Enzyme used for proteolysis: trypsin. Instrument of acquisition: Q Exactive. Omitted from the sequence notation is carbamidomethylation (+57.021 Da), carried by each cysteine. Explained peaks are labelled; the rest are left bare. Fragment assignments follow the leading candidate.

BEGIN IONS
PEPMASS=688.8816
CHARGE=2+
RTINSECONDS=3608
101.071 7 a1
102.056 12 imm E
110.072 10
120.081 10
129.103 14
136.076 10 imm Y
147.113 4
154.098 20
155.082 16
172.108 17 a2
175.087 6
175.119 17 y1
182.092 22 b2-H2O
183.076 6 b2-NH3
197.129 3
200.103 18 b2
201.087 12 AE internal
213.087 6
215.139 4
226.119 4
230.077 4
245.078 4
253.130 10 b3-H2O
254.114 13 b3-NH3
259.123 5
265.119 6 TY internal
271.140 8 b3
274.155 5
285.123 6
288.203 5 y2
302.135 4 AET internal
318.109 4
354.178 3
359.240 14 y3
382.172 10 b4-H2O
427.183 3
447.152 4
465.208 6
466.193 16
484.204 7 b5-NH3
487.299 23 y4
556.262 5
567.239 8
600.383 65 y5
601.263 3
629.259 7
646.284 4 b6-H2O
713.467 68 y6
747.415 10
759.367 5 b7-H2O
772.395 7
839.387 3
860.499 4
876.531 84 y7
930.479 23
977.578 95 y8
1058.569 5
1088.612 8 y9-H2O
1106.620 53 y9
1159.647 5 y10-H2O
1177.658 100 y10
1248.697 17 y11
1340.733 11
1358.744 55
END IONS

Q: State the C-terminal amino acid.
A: That is arginine (R).

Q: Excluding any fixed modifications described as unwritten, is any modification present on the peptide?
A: No.

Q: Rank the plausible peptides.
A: QAAETYILQALR (confidence 0.99)